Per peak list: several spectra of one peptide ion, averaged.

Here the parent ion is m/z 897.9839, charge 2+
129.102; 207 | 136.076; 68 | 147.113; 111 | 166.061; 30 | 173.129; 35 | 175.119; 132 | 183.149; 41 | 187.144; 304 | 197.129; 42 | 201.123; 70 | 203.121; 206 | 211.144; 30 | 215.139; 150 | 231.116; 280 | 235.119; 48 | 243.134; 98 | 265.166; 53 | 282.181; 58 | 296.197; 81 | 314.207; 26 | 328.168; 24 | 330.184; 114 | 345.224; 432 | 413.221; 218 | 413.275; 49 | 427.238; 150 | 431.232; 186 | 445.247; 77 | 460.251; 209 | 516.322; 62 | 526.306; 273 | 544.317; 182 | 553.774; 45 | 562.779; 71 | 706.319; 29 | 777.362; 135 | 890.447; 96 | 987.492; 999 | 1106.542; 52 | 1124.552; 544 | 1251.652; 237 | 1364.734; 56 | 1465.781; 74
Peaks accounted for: 175.119: y1 +R, 345.224: y3 +GL, 460.251: y4 +D, 706.319: y6 +MD, 777.362: y7 +A, 890.447: y8 +I, 987.492: y9 +P, 1124.552: y10 +H, 562.779: y10^2+, 1251.652: y11 +I[Methyl], 1364.734: y12 +L, 1465.781: y13 +T, 231.116: b2 +MV, 330.184: b3 +V, 431.232: b4 +T, 544.317: b5 +L, 1106.542: y10-18, 553.774: y10-18^2+, 413.221: b4-18, 526.306: b5-18, 203.121: a2, 516.322: a5, 173.129: internal-VT-28, 183.149: internal-PI-28, 187.144: internal-TL-28, 197.129: internal-TL-18, 201.123: internal-VT, 211.144: internal-PI, 215.139: internal-TL, 235.119: internal-HP, 265.166: internal-I[Methyl]H, 282.181: internal-PIA, 296.197: internal-VTL-18, 314.207: internal-VTL, 413.275: internal-VVTL
Suggested sequence: MVVTLI[Methyl]HPIAMDDGLR
Confidence: 99%
Chemical formula: C79H135N21O22S2 | Explained intensity: 88% | Bonds covered: 12 of 15

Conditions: Sample organism: Escherichia coli. MS/MS fragmentation: HCD.